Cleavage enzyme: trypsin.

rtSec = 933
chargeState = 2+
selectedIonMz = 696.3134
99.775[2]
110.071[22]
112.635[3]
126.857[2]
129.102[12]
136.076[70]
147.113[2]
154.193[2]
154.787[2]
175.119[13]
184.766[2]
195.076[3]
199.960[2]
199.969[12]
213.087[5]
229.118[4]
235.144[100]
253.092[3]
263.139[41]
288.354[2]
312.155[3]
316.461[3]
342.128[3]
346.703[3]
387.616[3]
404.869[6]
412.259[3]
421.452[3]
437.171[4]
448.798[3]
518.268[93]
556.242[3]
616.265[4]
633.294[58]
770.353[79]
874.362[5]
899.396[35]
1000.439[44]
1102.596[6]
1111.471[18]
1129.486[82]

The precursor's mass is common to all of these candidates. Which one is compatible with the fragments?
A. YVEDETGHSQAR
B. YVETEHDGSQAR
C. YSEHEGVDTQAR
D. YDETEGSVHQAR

(B)
How many b and y ions does each candidate match? 4 for A, 9 for B, 1 for C and 1 for D.

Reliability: very high
Fragment annotation:
235.144  a2
518.268  y5
1129.486  y10
770.353  y7
136.076  imm. Y
633.294  y6
1000.439  y9
263.139  b2
899.396  y8
110.071  imm. H
1111.471  y10-H2O
175.119  y1
874.362  b7
229.118  internal VE
616.265  y6-NH3
556.242  y10-H2O++
253.092  internal HD